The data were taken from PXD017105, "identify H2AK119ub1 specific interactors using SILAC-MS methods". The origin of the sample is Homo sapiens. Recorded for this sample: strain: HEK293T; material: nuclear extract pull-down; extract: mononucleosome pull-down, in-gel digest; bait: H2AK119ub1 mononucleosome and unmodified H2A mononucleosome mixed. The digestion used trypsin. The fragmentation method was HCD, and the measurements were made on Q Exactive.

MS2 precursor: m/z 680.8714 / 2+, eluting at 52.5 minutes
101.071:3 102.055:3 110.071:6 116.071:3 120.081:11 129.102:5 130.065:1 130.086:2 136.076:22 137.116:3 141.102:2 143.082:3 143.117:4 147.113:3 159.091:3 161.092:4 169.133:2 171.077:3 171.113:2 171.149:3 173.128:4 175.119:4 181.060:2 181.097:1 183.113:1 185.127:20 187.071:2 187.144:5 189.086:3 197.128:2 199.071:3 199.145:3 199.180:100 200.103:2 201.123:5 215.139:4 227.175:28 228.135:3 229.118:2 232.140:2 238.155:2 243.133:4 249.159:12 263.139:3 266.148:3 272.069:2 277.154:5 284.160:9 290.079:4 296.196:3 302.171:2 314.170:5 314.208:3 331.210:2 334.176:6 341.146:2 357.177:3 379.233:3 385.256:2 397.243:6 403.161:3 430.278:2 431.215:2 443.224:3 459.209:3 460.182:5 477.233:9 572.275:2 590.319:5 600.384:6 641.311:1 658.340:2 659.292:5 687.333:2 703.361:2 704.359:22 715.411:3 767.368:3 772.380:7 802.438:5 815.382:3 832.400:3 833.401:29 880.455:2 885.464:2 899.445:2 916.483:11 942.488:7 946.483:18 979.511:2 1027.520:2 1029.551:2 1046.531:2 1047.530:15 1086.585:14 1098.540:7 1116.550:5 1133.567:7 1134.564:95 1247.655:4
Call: LISTLENLYER[Label:13C(6)15N(4)], confident, 99%
Modifications: a heavy SILAC label on R11
Chemical formula: C54[13C]6H99N11[15N]4O20
Calculated mass: 1359.7273 Da
Precursor mass error: +0.7 ppm
From protein: RecQ-like DNA helicase BLM (BLM, P54132)
Location: 776-786
Taxon: Homo sapiens
Neutral mass: 1359.728 Da
Peak identities:
102.055 immonium E
136.076 immonium Y
161.092 int. ST-CO
171.077 int. ST-H2O
173.128 int. IS-CO
183.113 int. IS-H2O
185.127 y1+
187.144 int. TL-CO
189.086 int. ST
197.128 int. TL-H2O
199.180 a2+
201.123 int. IS
215.139 int. TL
227.175 b2+
228.135 int. NL
243.133 int. LE
249.159 int. LY-CO
277.154 int. LY
284.160 int. IST-H2O
296.196 b3-H2O+
302.171 int. IST
314.170 y2+
314.208 b3+
357.177 int. LEN
397.243 b4-H2O+
431.215 int. STLE
477.233 y3+
590.319 y4+
687.333 y5-NH3+
704.359 y5+
815.382 y6-H2O+
833.401 y6+
946.483 y7+
1029.551 b9-H2O+
1047.530 y8+
1116.550 y9-H2O+
1134.564 y9+
1247.655 y10+